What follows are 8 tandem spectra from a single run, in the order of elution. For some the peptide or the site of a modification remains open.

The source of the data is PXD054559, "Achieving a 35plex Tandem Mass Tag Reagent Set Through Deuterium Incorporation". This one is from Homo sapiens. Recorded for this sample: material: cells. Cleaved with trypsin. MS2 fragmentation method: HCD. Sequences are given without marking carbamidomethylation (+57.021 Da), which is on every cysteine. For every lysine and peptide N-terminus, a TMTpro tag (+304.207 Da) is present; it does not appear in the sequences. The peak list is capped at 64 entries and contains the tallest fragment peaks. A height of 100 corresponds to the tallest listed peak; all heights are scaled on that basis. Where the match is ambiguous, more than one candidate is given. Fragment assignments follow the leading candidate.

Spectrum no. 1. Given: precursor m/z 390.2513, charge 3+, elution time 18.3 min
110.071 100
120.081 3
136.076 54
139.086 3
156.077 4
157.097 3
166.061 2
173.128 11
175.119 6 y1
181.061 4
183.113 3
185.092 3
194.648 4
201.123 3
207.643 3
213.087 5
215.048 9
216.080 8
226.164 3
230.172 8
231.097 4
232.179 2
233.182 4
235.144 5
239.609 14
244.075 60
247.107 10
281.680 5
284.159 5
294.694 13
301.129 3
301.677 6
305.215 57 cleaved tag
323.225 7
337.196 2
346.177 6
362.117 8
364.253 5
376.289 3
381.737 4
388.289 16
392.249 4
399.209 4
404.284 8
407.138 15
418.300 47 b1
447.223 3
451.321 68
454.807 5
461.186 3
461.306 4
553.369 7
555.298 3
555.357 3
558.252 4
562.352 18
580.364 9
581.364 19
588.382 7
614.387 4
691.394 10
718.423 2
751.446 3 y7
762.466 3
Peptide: LSPVPVPR
Confidence: more likely than not

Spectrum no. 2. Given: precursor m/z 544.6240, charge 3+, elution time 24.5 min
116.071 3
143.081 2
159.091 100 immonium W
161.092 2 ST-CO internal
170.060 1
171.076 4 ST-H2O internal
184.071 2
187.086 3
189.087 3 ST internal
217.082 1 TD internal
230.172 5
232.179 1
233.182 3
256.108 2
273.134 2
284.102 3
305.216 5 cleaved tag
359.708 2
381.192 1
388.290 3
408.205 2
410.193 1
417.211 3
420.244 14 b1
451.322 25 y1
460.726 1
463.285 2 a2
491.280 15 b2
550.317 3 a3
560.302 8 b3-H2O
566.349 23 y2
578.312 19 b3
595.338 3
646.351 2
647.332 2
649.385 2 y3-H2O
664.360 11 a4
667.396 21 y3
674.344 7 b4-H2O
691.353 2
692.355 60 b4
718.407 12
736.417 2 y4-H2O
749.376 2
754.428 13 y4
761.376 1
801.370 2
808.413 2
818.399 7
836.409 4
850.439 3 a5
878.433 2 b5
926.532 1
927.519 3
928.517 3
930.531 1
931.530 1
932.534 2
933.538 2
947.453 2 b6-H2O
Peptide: DASNWSTDK
Confidence: almost certain
Mods: only the fixed ones; Theoretical neutral mass: 1630.8448 Da

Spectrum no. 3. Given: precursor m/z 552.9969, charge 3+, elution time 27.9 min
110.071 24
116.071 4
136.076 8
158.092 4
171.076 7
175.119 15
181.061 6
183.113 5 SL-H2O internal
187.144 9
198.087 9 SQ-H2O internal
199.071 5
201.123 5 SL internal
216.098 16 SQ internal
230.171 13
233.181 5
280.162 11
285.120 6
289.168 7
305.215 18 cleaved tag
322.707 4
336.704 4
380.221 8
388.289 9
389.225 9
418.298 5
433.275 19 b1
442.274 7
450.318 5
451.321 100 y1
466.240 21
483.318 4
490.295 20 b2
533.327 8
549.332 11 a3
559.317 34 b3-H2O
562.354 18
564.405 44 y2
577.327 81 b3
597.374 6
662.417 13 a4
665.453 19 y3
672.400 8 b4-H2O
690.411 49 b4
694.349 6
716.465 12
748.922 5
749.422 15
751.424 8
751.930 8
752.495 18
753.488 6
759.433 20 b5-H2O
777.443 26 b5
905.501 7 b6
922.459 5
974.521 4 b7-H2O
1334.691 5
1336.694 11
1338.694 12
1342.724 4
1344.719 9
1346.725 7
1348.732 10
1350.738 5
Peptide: QGSLSQSTLK
Confidence: almost certain
Mods: only the fixed ones; Theoretical neutral mass: 1655.9703 Da

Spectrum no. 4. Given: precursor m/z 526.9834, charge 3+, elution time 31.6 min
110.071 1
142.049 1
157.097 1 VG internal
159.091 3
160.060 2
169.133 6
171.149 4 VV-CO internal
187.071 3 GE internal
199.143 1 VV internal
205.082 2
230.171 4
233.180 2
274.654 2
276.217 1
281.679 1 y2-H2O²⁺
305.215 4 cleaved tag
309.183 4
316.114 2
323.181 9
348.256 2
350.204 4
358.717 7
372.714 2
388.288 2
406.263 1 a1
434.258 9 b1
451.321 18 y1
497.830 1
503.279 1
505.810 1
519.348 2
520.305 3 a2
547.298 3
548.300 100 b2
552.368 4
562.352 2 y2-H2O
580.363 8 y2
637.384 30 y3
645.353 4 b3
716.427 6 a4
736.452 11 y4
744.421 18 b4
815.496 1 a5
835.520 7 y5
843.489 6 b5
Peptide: ENPVVVGEK
Confidence: almost certain
Mods: only the fixed ones; Theoretical neutral mass: 1577.9274 Da

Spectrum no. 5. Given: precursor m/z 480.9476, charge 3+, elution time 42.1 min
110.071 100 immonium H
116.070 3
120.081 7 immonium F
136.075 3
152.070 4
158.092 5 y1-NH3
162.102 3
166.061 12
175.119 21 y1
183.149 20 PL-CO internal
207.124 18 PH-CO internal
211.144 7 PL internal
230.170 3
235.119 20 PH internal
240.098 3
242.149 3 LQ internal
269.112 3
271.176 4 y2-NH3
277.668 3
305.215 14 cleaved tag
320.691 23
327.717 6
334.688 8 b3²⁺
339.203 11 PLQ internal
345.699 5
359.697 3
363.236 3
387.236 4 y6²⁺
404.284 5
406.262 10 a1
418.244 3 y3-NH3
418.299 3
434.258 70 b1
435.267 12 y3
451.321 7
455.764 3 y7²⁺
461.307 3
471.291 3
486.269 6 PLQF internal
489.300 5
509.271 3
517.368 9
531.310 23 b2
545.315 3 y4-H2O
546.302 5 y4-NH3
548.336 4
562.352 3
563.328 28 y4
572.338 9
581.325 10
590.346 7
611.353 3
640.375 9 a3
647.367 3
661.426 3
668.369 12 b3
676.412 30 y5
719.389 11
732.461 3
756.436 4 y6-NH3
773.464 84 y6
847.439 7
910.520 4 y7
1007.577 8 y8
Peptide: EPHPLQFLR
Confidence: almost certain
Mods: only the fixed ones; Theoretical neutral mass: 1439.8210 Da

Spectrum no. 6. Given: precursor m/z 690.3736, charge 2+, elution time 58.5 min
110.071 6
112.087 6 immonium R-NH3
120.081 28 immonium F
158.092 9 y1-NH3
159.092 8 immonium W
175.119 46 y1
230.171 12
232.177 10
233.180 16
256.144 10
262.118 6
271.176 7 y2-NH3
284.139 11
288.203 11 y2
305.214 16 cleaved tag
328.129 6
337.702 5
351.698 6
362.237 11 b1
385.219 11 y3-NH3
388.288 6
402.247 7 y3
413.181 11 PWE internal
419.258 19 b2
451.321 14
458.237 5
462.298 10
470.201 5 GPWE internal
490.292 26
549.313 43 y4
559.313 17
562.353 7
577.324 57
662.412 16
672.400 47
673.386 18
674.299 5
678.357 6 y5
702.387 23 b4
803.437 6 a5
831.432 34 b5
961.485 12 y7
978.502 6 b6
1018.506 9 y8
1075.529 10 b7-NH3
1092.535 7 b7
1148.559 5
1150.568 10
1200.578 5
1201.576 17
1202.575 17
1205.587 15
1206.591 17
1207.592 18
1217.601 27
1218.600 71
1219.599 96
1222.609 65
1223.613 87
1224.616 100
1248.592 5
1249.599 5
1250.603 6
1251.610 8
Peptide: GGPWEFNLR
Confidence: almost certain
Mods: only the fixed ones; Theoretical neutral mass: 1378.7318 Da

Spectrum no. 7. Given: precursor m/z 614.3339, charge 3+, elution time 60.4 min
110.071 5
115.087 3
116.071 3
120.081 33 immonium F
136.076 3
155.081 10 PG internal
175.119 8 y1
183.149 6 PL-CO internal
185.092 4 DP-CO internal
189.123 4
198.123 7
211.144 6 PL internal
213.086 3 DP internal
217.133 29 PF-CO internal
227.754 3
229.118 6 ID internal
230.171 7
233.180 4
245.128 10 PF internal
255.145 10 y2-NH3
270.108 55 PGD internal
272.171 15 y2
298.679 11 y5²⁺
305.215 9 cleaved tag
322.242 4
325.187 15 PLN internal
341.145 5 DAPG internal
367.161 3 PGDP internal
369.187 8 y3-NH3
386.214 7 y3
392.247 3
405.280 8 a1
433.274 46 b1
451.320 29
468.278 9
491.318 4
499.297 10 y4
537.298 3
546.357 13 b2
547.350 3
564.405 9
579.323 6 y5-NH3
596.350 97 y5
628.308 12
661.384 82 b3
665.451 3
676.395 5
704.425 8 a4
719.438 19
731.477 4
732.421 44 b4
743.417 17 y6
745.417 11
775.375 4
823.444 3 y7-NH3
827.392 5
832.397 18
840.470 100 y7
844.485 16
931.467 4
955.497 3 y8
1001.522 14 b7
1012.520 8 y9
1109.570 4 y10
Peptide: QIDAPGDPFPLNPR
Confidence: almost certain
Mods: only the fixed ones; Theoretical neutral mass: 1839.9804 Da
Further peaks fit a co-eluting peptide: YCFGVEDTLK (3+, m/z 614.00): 451.32 = y1 | 564.41 = y2 | 628.31 = b2 | 665.45 = y3 | 775.38 = b3 | 832.40 = b4 | 931.47 = b5

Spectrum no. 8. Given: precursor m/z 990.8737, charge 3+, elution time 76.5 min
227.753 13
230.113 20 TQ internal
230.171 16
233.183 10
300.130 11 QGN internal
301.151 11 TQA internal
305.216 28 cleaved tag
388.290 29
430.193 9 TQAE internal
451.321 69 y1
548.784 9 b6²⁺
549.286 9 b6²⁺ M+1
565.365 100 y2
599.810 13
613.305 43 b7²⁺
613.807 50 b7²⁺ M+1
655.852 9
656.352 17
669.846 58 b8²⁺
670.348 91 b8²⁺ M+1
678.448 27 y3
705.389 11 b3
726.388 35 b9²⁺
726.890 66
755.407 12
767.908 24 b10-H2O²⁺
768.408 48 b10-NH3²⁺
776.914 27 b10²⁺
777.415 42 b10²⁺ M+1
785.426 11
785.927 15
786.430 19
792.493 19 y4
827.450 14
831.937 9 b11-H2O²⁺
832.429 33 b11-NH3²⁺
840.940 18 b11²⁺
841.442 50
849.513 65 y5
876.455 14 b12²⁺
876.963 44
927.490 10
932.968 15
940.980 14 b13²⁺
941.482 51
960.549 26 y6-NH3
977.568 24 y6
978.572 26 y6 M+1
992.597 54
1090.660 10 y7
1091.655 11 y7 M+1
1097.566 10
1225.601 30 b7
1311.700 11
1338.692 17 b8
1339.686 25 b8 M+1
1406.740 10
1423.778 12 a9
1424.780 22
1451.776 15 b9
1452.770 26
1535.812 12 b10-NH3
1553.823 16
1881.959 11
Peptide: ERDVYEELLTQAEIQGNINK
Confidence: almost certain
Mods: only the fixed ones; Theoretical neutral mass: 2969.5955 Da